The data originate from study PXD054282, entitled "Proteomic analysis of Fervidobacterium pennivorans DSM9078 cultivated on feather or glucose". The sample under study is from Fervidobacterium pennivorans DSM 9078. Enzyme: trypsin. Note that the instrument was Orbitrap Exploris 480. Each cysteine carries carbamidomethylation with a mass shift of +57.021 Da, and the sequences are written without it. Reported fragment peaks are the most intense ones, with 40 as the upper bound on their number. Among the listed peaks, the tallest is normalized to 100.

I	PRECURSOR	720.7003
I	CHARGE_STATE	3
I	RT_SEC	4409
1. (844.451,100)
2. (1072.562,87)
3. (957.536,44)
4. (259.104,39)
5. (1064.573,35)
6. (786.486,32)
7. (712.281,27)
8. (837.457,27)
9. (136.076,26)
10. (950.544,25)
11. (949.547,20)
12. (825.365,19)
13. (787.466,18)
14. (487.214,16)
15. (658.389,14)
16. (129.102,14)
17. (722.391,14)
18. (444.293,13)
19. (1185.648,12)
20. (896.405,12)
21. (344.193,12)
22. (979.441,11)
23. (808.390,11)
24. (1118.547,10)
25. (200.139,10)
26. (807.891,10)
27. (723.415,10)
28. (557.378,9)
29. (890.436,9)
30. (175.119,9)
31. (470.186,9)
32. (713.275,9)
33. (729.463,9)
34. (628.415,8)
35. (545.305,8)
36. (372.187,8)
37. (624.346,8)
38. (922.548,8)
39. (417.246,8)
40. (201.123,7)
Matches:
- THCNAGALATVDYGTALGVLR: almost certain
Modified residues: only the fixed ones
Elemental formula: C92H150N28O30S
Precursor error: -0.1 ppm
Matched intensity: 30%
Backbone bonds with an ion: 11 of 20
Protein match: Methylthioribose-1-phosphate isomerase (mtnA, H9U9M0)
Residues: 164-184
Specificity: one end was not made by the enzyme
Order not fixed by the main ion series: T1-A7, T10-V11, G18-L20
Peaks accounted for: 1064.573 = y10 | 786.486 = y8 | 712.281 = b7 | 136.076 = immonium Y | 949.547 = y9 | 825.365 = b8 | 444.293 = y4 | 896.405 = b9 | 979.441 = b10-H2O | 557.378 = y5 | 175.119 = y1 | 729.463 = y7 | 628.415 = y6